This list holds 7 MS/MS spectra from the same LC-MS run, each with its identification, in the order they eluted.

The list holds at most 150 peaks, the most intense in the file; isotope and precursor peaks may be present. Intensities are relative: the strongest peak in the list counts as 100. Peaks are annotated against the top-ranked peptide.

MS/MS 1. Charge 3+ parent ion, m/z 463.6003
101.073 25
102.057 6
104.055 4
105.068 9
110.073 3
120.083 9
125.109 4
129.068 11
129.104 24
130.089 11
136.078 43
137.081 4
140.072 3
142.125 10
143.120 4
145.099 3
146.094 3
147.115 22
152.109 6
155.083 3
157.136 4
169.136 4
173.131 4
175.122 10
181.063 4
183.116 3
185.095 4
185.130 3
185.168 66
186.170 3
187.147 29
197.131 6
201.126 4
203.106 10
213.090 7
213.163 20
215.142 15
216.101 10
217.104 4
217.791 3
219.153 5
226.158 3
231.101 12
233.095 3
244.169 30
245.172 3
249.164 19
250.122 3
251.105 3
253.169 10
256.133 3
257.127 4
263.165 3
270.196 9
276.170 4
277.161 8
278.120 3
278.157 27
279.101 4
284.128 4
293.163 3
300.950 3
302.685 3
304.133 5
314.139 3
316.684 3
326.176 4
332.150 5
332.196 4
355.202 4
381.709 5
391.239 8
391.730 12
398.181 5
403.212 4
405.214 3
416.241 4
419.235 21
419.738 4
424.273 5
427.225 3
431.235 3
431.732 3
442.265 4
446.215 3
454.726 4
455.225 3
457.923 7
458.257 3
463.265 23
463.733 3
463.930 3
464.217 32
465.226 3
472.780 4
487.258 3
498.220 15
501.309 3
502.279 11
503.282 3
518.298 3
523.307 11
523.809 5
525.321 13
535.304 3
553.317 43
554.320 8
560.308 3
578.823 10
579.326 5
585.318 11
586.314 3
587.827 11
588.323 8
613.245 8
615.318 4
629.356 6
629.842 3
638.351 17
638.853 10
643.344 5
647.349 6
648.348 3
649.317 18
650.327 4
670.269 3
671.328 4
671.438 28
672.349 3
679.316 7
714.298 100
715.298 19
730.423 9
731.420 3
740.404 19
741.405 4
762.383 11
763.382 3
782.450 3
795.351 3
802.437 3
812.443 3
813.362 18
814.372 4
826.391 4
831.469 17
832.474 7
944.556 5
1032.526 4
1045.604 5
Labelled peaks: 147.115 = y1, 244.169 = y2, 501.309 = y4, 730.423 = y6, 831.469 = y7, 416.241 = y7(2+), 944.556 = y8, 472.780 = y8(2+), 1045.604 = y9, 523.307 = y9(2+), 587.827 = y10(2+), 638.351 = y11(2+), 215.142 = b2, 129.104 = y1-H2O, 130.089 = y1-NH3, 226.158 = y2-H2O, 355.202 = y3-H2O, 578.823 = y10-H2O(2+), 629.842 = y11-NH3(2+), 197.131 = b2-H2O, 326.176 = b3-H2O, 427.225 = b4-H2O, 187.147 = a2, 457.923 = precursor-NH3(3+), 314.139 = TET-H2O internal, 332.150 = TET internal, 487.258 = TQKE internal, 101.073 = imm Q, 102.057 = imm E, 245.172 = y2 M+1, 458.257 = precursor-NH3(3+) M+1, 523.809 = y9(2+) M+1, 579.326 = y10-H2O(2+) M+1, 638.853 = y11(2+) M+1, 731.420 = y6 M+1, 832.474 = y7 M+1
Call: LTETLTTQKEPK - confident, 99%
Theoretical neutral mass: 1387.7559 Da | Observed mass: 1387.779 Da

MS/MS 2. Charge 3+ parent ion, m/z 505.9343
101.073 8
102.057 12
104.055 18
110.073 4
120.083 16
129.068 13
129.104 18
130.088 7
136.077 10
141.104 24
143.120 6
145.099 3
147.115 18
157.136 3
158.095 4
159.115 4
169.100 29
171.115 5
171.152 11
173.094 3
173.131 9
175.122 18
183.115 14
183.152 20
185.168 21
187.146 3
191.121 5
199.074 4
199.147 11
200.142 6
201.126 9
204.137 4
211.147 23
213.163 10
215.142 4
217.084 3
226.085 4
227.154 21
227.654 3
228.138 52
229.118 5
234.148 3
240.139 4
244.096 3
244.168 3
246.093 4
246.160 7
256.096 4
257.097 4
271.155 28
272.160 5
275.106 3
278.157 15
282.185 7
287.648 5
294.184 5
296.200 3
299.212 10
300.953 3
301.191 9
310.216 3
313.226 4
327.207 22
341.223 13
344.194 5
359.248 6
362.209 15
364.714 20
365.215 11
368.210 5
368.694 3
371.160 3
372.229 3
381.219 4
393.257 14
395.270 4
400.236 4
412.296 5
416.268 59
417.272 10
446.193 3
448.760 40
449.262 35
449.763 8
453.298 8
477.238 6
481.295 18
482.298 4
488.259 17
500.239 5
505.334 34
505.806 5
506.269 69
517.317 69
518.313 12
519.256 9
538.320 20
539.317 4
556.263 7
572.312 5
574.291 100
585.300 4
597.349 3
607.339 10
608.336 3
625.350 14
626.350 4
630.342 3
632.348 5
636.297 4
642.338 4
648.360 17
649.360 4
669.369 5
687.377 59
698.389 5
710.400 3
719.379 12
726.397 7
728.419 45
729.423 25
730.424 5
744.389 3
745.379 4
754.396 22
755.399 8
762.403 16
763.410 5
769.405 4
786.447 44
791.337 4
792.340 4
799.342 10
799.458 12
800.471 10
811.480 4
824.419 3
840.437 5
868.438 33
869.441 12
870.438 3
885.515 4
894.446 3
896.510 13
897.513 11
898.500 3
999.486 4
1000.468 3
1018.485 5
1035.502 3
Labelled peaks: 175.122 = y1, 246.160 = y2, 359.248 = y3, 416.268 = y4, 517.317 = y5, 648.360 = y6, 762.403 = y7, 1035.502 = y10, 271.155 = b2, 368.210 = b3, 481.295 = b4, 538.320 = b5, 625.350 = b6, 754.396 = b7, 868.438 = b8, 999.486 = b9, 500.239 = b9(2+), 158.095 = y1-NH3, 744.389 = y7-H2O, 745.379 = y7-NH3, 1018.485 = y10-NH3, 607.339 = b6-H2O, 368.694 = b7-H2O(2+), 453.298 = a4, 726.397 = a7, 102.057 = imm E, 104.055 = imm M, 272.160 = b2 M+1, 417.272 = y4 M+1, 482.298 = b4 M+1, 626.350 = b6 M+1, 649.360 = y6 M+1, 755.399 = b7 M+1, 763.410 = y7 M+1, 869.441 = b8 M+1, 870.438 = b8 M+2
Call: RNPIGSENMTGLAR - confident, 99%
Theoretical neutral mass: 1514.7624 Da | Observed mass: 1514.781 Da
Further peaks fit a co-eluting peptide: IPAPIHSFK, charge 2, m/z 505.30; its peaks: 147.115 = y1, 211.147 = b2, 282.185 = b3, 294.184 = y2, 381.219 = y3, 728.419 = y6, 799.458 = y7, 896.510 = y8

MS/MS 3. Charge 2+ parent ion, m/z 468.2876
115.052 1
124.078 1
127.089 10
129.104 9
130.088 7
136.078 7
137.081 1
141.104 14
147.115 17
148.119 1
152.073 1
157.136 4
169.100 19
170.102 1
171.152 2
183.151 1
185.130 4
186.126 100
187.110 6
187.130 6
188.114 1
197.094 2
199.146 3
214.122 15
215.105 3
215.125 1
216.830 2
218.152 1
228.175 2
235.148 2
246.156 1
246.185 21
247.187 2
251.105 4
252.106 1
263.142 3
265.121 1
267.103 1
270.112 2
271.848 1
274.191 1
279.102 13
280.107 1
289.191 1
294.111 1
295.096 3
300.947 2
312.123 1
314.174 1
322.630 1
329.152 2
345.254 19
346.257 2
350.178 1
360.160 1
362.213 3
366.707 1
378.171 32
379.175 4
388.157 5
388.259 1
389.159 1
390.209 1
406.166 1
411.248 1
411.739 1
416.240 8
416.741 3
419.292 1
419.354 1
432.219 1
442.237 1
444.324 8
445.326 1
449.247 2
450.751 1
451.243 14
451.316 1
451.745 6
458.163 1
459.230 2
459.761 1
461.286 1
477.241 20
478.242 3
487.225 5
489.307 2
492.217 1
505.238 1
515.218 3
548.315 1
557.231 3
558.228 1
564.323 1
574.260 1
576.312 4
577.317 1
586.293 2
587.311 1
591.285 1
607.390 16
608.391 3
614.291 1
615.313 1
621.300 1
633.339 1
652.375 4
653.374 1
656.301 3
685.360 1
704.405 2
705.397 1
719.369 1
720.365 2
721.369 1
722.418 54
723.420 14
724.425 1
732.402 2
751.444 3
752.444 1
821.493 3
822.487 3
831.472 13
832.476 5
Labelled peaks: 147.115 = y1, 218.152 = y2, 289.191 = y3, 388.259 = y4, 489.307 = y5, 652.375 = y6, 751.444 = y7, 185.130 = b2, 548.315 = b5, 129.104 = y1-H2O, 130.088 = y1-NH3, 157.136 = a2, 136.078 = imm Y, 137.081 = imm Y M+1, 148.119 = y1 M+1, 653.374 = y6 M+1, 752.444 = y7 M+1
Call: LAVYTVAAK - probable, 90%
Theoretical neutral mass: 934.5488 Da | Observed mass: 934.561 Da
Further peaks fit a co-eluting peptide: NVDYVVVK, charge 2, m/z 468.27; its peaks: 214.122 = b2, 246.185 = y2, 329.152 = b3, 345.254 = y3, 444.324 = y4, 492.217 = b4, 591.285 = b5, 607.390 = y5, 722.418 = y6, 821.493 = y7

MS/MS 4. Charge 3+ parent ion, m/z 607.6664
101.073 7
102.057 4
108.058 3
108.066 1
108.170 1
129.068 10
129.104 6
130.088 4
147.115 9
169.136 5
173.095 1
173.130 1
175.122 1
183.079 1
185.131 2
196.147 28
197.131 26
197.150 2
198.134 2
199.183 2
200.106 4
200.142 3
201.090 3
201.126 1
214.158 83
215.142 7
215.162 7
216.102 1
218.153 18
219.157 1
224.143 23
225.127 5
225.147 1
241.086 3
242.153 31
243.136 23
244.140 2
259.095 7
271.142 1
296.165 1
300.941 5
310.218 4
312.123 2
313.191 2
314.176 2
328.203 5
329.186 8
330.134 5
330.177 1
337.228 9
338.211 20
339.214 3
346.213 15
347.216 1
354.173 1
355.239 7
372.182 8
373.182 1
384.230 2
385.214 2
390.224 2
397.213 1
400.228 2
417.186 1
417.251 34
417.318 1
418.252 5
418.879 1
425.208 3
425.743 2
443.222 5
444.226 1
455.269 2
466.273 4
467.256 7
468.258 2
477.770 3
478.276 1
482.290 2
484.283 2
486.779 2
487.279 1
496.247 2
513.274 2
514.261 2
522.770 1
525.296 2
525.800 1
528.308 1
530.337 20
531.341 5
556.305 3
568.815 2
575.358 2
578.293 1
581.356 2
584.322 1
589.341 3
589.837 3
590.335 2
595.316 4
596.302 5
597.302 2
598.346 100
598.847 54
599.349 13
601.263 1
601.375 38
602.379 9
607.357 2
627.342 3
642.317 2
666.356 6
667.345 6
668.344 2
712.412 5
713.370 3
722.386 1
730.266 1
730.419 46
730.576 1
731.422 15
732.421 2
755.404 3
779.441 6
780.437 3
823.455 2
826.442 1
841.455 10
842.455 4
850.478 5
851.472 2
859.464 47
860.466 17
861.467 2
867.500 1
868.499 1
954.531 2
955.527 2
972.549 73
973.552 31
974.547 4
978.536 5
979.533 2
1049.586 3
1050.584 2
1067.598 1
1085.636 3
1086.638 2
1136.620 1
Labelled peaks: 175.122 = y1, 482.290 = y4, 581.356 = y5, 1049.586 = y9, 525.296 = y9(2+), 1136.620 = y10, 568.815 = y10(2+), 201.090 = b2, 314.176 = b3, 183.079 = b2-H2O, 296.165 = b3-H2O, 667.345 = b7-H2O, 102.057 = a1, 173.095 = a2, 101.073 = imm Q, 525.800 = y9(2+) M+1, 668.344 = b7-H2O M+1, 1050.584 = y9 M+1
Call: EAISQGVSPEEIVGIHR - probable, 85%
Theoretical neutral mass: 1819.9428 Da | Observed mass: 1819.977 Da
Further peaks fit a co-eluting peptide: QILEEALAQAK, charge 2, m/z 607.35; its peaks: 147.115 = y1, 218.153 = y2, 242.153 = b2, 346.213 = y3, 355.239 = b3, 417.251 = y4, 484.283 = b4, 530.337 = y5, 601.375 = y6, 730.419 = y7, 859.464 = y8, 972.549 = y9, 1085.636 = y10

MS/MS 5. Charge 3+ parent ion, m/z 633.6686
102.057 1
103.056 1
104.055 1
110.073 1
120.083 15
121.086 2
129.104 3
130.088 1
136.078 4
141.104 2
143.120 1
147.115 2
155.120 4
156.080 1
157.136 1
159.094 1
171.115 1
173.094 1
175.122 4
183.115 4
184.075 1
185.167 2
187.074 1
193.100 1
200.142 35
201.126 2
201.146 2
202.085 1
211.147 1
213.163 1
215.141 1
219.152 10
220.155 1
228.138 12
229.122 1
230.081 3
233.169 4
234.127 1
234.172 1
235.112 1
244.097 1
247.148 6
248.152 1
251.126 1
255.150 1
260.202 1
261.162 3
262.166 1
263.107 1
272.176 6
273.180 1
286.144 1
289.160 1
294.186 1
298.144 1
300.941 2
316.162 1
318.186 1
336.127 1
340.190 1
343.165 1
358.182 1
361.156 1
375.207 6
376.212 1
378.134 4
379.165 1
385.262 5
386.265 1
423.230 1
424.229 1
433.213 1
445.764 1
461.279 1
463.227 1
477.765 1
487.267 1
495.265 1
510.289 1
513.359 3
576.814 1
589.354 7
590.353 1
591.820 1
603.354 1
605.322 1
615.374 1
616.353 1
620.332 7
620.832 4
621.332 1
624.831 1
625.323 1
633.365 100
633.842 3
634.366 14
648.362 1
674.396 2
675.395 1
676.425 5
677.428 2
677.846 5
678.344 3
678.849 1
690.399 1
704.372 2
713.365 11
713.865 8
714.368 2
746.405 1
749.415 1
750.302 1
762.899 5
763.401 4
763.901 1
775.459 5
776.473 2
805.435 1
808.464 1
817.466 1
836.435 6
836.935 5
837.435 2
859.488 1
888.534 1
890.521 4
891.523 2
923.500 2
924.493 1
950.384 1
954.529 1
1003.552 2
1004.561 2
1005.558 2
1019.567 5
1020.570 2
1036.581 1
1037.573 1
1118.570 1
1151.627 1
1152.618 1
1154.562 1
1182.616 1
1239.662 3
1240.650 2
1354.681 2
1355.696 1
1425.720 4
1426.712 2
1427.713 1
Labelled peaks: 175.122 = y1, 272.176 = y2, 385.262 = y3, 513.359 = y4, 676.425 = y5, 890.521 = y7, 445.764 = y7(2+), 1019.567 = y8, 510.289 = y8(2+), 591.820 = y9(2+), 1239.662 = y10, 620.332 = y10(2+), 1354.681 = y11, 677.846 = y11(2+), 1425.720 = y12, 713.365 = y12(2+), 762.899 = y13(2+), 836.435 = y14(2+), 228.138 = b2, 375.207 = b3, 255.150 = y2-NH3, 358.182 = b3-NH3, 200.142 = a2, 143.120 = VA-CO internal, 171.115 = VA internal, 187.074 = AD internal, 211.147 = LP internal, 219.152 = FV-CO internal, 233.169 = IF-CO internal, 244.097 = ADG internal, 247.148 = FV internal, 261.162 = IF internal, 286.144 = VAD internal, 318.186 = FVA internal, 336.127 = DGY internal, 343.165 = VADG internal, 433.213 = FVAD internal, 102.057 = imm E, 120.083 = imm F, 136.078 = imm Y, 121.086 = imm F M+1, 201.146 = a2 M+1, 220.155 = FV-CO internal M+1, 234.172 = IF-CO internal M+1, 248.152 = FV internal M+1, 262.166 = IF internal M+1, 273.180 = y2 M+1, 376.212 = b3 M+1, 386.265 = y3 M+1, 620.832 = y10(2+) M+1, 621.332 = y10(2+) M+2, 677.428 = y5 M+1, 678.344 = y11(2+) M+1, 678.849 = y11(2+) M+2, 713.865 = y12(2+) M+1, 714.368 = y12(2+) M+2, 763.401 = y13(2+) M+1, 763.901 = y13(2+) M+2, 836.935 = y14(2+) M+1, 837.435 = y14(2+) M+2, 891.523 = y7 M+1, 1020.570 = y8 M+1, 1355.696 = y11 M+1, 1426.712 = y12 M+1, 1427.713 = y12 M+2
Call: NIFVADGYEDVYKLPR - confident, 99%
Theoretical neutral mass: 1897.9574 Da | Observed mass: 1897.984 Da

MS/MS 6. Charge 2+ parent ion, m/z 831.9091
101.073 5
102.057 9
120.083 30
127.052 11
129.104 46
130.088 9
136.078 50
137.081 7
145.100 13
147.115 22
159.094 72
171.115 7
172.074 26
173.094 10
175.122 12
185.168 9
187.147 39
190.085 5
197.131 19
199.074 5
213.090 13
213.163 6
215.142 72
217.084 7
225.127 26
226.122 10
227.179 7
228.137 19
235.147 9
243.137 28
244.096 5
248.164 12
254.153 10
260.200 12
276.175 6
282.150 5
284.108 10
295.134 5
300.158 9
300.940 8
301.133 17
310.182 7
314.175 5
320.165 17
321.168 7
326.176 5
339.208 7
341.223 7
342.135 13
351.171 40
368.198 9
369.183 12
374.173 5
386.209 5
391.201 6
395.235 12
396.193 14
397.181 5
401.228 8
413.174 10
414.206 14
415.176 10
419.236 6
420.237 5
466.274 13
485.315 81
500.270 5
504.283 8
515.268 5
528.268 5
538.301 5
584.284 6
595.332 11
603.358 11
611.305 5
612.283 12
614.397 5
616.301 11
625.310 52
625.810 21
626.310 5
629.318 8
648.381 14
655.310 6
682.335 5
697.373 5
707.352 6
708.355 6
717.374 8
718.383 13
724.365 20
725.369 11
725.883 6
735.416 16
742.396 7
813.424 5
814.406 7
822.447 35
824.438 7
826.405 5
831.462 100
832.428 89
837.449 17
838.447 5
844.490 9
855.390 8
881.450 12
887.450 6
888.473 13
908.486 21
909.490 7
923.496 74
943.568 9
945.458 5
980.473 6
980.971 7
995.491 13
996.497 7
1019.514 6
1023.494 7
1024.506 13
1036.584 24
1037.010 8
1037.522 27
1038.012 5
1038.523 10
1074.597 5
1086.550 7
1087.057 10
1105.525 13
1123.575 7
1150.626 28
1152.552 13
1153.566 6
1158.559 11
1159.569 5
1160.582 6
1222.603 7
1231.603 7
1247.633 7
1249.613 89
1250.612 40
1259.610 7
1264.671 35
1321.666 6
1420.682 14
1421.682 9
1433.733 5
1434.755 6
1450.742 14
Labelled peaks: 147.115 = y1, 248.164 = y2, 395.235 = y3, 466.274 = y4, 724.365 = y6, 837.449 = y7, 908.486 = y8, 1037.522 = y9, 1152.552 = y10, 1249.613 = y11, 625.310 = y11(2+), 682.335 = y12(2+), 1420.682 = y13, 243.137 = b2, 300.158 = b3, 414.206 = b4, 129.104 = y1-H2O, 130.088 = y1-NH3, 1019.514 = y9-H2O, 1231.603 = y11-H2O, 616.301 = y11-H2O(2+), 225.127 = b2-H2O, 282.150 = b3-H2O, 396.193 = b4-H2O, 397.181 = b4-NH3, 102.057 = a1, 215.142 = a2, 386.209 = a4, 314.175 = EAL internal, 320.165 = AFT internal, 342.135 = PDE internal, 413.174 = PDEA internal, 120.083 = imm F, 321.168 = AFT internal M+1, 625.810 = y11(2+) M+1, 626.310 = y11(2+) M+2, 725.369 = y6 M+1, 838.447 = y7 M+1, 909.490 = y8 M+1, 1038.523 = y9 M+1, 1250.612 = y11 M+1, 1421.682 = y13 M+1
Call: ELGNPDEALEEAFTK - confident, 99%
Theoretical neutral mass: 1661.7784 Da | Observed mass: 1661.804 Da

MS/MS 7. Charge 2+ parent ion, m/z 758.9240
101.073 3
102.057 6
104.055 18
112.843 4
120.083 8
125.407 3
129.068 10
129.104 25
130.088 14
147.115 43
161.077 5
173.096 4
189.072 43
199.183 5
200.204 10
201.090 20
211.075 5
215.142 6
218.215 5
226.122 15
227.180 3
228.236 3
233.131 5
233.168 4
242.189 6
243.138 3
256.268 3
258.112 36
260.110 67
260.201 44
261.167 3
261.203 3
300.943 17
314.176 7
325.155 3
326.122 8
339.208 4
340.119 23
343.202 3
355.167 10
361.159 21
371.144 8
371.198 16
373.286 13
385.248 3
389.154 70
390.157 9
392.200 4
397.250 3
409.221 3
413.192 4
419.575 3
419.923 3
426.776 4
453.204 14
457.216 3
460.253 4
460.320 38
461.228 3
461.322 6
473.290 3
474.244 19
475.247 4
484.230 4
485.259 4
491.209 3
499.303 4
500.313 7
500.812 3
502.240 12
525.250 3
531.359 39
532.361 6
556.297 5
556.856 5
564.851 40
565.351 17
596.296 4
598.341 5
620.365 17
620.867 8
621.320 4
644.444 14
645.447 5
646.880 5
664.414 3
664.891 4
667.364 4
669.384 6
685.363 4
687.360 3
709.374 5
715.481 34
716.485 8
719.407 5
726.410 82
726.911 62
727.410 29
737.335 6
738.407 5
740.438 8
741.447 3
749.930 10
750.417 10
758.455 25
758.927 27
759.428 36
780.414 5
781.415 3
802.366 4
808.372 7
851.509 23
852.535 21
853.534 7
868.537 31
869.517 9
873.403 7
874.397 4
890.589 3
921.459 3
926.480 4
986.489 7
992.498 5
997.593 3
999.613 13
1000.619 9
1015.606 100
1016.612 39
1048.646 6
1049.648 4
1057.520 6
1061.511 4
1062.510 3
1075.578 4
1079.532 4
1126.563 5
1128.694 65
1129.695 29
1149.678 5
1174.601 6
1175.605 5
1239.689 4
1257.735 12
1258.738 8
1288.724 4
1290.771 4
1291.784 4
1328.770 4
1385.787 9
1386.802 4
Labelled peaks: 147.115 = y1, 260.201 = y2, 373.286 = y3, 460.320 = y4, 531.359 = y5, 644.444 = y6, 715.481 = y7, 868.537 = y8, 1015.606 = y9, 1128.694 = y10, 564.851 = y10(2+), 1257.735 = y11, 1328.770 = y12, 664.891 = y12(2+), 1385.787 = y13, 189.072 = b2, 260.110 = b3, 389.154 = b4, 502.240 = b5, 802.366 = b7, 873.403 = b8, 986.489 = b9, 1057.520 = b10, 129.104 = y1-H2O, 130.088 = y1-NH3, 242.189 = y2-H2O, 851.509 = y8-NH3, 997.593 = y9-H2O, 499.303 = y9-H2O(2+), 620.365 = y11-H2O(2+), 371.144 = b4-H2O, 484.230 = b5-H2O, 161.077 = a2, 361.159 = a4, 474.244 = a5, 750.417 = precursor-NH3(2+), 758.927 = precursor(2+), 101.073 = GA-CO internal, 129.068 = GA internal, 173.096 = AE-CO internal, 199.183 = IL-CO internal, 201.090 = AE internal, 215.142 = EI-CO internal, 227.180 = IL internal, 243.138 = EI internal, 258.112 = GAE internal, 314.176 = AEI internal, 343.202 = ALAS internal, 371.198 = GAEI internal, 385.248 = LASI internal, 485.259 = IFH[+15.9949]A internal, 102.057 = imm E, 104.055 = imm M, 120.083 = imm F, 261.203 = y2 M+1, 390.157 = b4 M+1, 461.322 = y4 M+1, 475.247 = a5 M+1, 532.361 = y5 M+1, 565.351 = y10(2+) M+1, 620.867 = y11-H2O(2+) M+1, 645.447 = y6 M+1, 716.485 = y7 M+1, 759.428 = precursor(2+) M+1, 1016.612 = y9 M+1, 1129.695 = y10 M+1, 1258.738 = y11 M+1, 1386.802 = y13 M+1
Call: MGAEIFH[+15.9949]ALASILK - confident, 99%
Theoretical neutral mass: 1515.8119 Da | Observed mass: 1515.833 Da

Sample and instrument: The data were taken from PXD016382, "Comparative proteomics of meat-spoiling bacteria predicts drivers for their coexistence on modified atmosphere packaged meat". Recorded for this sample: material: bacterial cells; medium: meat simulation medium; time: exponential growth phase. For digestion, trypsin was used. The peptide ions were fragmented by HCD; the mass spectrometer was Q Exactive HF-X.